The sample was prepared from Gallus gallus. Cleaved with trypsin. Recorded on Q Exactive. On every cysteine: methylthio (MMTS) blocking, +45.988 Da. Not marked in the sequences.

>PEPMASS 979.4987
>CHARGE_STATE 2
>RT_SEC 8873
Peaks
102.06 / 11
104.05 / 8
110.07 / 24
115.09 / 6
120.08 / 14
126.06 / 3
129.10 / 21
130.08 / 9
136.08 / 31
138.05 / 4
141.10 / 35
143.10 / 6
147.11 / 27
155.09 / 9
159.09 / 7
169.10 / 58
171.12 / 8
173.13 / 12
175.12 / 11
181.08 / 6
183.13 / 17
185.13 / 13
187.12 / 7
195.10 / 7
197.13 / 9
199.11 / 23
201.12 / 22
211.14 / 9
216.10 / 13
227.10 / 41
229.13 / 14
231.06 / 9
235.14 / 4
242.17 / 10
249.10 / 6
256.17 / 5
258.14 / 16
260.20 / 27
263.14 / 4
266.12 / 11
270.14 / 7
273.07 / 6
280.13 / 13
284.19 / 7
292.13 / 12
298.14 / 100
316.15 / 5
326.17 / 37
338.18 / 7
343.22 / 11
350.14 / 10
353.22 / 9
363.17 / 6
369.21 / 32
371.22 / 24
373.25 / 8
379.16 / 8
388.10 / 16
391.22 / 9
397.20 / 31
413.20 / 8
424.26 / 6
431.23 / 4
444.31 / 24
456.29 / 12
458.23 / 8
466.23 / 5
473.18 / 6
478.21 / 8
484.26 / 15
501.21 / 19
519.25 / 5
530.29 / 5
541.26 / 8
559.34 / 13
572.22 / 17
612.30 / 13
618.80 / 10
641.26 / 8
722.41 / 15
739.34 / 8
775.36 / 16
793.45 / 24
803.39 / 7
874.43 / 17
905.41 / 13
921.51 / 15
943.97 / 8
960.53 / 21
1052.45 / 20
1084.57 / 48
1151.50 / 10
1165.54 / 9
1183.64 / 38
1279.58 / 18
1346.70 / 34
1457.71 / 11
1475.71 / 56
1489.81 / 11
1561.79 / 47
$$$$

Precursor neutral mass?
In daltons, 1956.983, from (m/z − 1.00728) × 2.

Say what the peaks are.
y1 +K (147.11), y2 +L (260.20), y4 +AI (444.31), y5 +D (559.34), y6 +Y (722.41), y7 +A (793.45), y8 +Q (921.51), y9 +Y (1084.57), y10 +V (1183.64), y11 +Y (1346.70), y13 +SQ (1561.79), y16^2 +PEV (943.97), b3 +APE (298.14), b4 +V (397.20), b6 +SQ (612.30), b7 +Y (775.36), b8 +V (874.43), b10 +YQ (1165.54), y1-NH3 (130.08), y12-NH3 (1457.71), b3-H2O (280.13), b5-H2O (466.23), a2 (141.10), a3 (270.14), a4 (369.21), EVS internal (316.15), PEV internal (326.17), AYD internal (350.14), YQA internal (363.17), SQY internal (379.16), PEVS internal (413.20), PEVSQ internal (541.26), immonium E (102.06), immonium Y (136.08)

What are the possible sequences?
APEVSQYVYQAYDAILK
Match probability: 99%

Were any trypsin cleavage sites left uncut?
It has none.